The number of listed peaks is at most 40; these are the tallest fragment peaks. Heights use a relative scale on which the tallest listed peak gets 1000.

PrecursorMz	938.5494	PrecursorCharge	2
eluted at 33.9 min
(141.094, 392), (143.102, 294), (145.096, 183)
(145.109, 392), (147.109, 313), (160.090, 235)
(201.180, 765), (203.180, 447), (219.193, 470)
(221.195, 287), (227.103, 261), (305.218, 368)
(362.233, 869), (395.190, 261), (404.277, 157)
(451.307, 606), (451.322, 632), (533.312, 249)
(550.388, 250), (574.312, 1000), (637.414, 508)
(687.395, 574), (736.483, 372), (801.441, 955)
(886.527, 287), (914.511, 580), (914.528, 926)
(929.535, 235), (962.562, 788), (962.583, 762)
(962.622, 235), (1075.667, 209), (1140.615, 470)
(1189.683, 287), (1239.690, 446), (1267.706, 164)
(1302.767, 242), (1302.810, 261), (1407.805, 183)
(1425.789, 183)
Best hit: (itraq8)-GPDINLPEVSVK(itraq8)
Confidence: 99%
Mods: an iTRAQ 8-plex tag on the N-terminus and an iTRAQ 8-plex tag on K12
Backbone bonds with an ion: 9 of 11
Species: Mus musculus
Stretches of unproven order: P2-D3, P7-E8
Identified fragments:
internal PE: 227.10
b1: 362.23
y1: 451.32
y2: 550.39
b3: 574.31
y3: 637.41
b4: 687.40
y4: 736.48
b5: 801.44
a6: 886.53
b6: 914.53
precursor-18^2+: 929.54
y6: 962.58
y7: 1075.67
b8: 1140.62
b9: 1239.69
y9: 1302.81
b11-18: 1407.81
b11: 1425.79

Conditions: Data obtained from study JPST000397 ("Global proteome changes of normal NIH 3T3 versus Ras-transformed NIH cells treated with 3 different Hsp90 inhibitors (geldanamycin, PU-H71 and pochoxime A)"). Sample source (organism): Mus musculus. The sample: material: cultured fibroblast cells; time: 24 h treatment; medium: DMEM with 10% fetal bovine serum; mixed in run: normal NIH-3T3 and Ras-transformed NIH-3T3 cells treated with vehicle (DMSO), geldanamycin, PU-H71 or pochoxime A. Proteolysis: trypsin. These spectra were measured on TripleTOF 5600.